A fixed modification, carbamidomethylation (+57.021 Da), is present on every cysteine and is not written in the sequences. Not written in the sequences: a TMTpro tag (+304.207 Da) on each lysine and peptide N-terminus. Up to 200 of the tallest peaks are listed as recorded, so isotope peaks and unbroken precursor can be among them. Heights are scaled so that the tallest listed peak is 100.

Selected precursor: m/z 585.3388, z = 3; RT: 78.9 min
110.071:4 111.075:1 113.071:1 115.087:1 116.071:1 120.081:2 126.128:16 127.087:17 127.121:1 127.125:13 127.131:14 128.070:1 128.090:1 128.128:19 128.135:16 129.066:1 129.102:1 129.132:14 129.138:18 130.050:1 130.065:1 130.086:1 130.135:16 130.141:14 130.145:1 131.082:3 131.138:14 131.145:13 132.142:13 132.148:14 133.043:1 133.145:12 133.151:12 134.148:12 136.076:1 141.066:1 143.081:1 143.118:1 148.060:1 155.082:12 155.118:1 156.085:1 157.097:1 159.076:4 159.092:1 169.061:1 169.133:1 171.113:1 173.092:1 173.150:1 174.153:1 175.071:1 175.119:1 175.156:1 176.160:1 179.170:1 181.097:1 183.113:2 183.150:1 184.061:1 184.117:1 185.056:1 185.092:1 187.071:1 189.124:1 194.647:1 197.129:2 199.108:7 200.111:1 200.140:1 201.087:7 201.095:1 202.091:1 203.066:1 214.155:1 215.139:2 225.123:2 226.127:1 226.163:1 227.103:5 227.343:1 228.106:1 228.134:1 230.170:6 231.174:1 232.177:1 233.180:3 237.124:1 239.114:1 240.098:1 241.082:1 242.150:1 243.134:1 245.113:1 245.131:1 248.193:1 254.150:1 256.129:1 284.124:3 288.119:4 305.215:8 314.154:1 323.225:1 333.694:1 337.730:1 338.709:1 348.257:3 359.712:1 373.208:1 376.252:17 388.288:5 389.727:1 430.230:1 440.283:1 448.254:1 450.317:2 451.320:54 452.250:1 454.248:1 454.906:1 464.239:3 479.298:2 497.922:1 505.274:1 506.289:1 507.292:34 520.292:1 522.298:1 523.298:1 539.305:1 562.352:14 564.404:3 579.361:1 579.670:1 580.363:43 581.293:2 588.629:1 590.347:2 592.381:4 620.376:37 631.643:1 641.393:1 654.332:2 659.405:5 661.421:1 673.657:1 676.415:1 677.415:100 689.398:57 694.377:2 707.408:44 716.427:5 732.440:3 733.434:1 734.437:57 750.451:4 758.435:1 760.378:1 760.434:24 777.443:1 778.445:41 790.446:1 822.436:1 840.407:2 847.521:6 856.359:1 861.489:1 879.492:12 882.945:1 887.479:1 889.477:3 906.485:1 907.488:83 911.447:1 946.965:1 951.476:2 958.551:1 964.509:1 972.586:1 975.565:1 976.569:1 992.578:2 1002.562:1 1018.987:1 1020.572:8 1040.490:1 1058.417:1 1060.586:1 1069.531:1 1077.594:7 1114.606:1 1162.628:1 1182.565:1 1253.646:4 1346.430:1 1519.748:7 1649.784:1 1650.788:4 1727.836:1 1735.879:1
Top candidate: AMLSAELGPEK - 99%
Modified residues: only the fixed ones; Chemical formula: C65[13C]14H134N14[15N]4O23S; Calculated mass: 1752.9941 Da; Mass error: +0.3 ppm; Backbone bonds with an ion: 10 of 10; Taxon: Rattus norvegicus; Precursor neutral mass: 1752.995 Da
Identified fragments: y3 (677.415), b6 (907.488), b4-H2O (689.398), y4 (734.437), y1 (451.320), b4 (707.408), y2 (580.363), b5 (778.445), b3 (620.376), b2 (507.292), b5-H2O (760.434), reporter ion (128.128), reporter ion (129.138), b1 (376.252), int. GP-CO (127.087), reporter ion (126.128), reporter ion (128.135), reporter ion (130.135), reporter ion (127.131), y2-H2O (562.352), reporter ion (131.138), reporter ion (132.148), reporter ion (129.132), reporter ion (130.141), reporter ion (131.145), reporter ion (127.125), reporter ion (132.142), reporter ion (133.145), a6 (879.492), reporter ion (133.151), reporter ion (134.148), int. GP (155.082), b7 (1020.572), cleaved tag (305.215), int. PE-CO (199.108), int. AE (201.087), b8 (1077.594), y5 (847.521), y3-H2O (659.405), y4-H2O (716.427), int. PE (227.103), a5 (750.451), a3 (592.381), int. SA (159.076), int. SAE (288.119), b6-H2O (889.477), int. GPE (284.124), a1 (348.257), int. SA-CO (131.082), int. EL-H2O (225.123), a7 (992.578), int. EL-CO (215.139), a2 (479.298), int. AE-CO (173.092), int. LG (171.113), int. AE isotope (202.091), int. EL (243.134), int. PE-CO isotope (200.111), int. GP isotope (156.085), int. SA-H2O (141.066), int. PE isotope (228.106), int. LG-CO (143.118), int. EL-H2O isotope (226.127), reporter ion (130.145), y6-H2O (958.551), y1^2 (226.163), reporter ion (127.121), y6 (976.569), int. ML (245.131), b7-H2O (1002.562)

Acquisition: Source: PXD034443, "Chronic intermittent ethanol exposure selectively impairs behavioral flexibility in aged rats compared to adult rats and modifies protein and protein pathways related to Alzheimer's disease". The specimen is from Rattus norvegicus. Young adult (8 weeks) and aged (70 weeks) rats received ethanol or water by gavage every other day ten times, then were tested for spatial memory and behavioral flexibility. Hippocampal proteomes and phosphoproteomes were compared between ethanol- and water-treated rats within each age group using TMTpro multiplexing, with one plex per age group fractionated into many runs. The sample: material: hippocampus; time: young adult (8 weeks old at start); tmt mix: ethanol gavage and water gavage rats; fraction: 4. Enzyme used for proteolysis: trypsin. These spectra were measured on Q Exactive HF.